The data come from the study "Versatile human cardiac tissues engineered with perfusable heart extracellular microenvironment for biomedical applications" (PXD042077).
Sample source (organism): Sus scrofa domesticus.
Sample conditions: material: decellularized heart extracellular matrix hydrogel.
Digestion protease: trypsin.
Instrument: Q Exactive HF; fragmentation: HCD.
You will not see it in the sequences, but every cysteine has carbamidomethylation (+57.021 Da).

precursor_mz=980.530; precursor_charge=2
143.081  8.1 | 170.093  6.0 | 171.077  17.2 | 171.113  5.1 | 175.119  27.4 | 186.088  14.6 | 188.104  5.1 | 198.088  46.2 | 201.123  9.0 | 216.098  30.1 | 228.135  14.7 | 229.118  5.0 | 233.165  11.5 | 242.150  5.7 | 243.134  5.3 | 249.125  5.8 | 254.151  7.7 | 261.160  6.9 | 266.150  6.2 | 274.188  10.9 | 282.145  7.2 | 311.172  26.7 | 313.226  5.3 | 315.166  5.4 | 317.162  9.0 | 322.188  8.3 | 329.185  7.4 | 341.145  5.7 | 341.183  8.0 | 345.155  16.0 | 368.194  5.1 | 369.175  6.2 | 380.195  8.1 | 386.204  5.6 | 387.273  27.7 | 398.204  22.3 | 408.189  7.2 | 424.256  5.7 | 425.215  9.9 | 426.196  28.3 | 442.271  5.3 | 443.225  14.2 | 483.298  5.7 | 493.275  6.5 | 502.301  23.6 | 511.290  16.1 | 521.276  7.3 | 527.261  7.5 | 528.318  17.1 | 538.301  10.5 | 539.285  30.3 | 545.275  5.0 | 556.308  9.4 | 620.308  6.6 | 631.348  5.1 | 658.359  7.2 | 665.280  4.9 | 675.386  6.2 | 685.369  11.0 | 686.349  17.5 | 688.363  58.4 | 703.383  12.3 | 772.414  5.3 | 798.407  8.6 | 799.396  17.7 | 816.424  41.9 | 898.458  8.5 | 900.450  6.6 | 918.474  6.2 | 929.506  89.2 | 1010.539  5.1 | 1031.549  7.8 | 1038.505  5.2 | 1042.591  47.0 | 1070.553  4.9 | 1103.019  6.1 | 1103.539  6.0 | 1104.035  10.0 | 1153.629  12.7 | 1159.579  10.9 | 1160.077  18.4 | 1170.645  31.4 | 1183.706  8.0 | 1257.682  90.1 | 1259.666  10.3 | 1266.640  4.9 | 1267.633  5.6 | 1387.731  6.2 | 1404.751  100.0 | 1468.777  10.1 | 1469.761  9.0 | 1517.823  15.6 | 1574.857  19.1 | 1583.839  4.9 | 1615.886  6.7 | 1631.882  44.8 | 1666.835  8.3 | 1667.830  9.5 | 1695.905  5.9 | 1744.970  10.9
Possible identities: unknown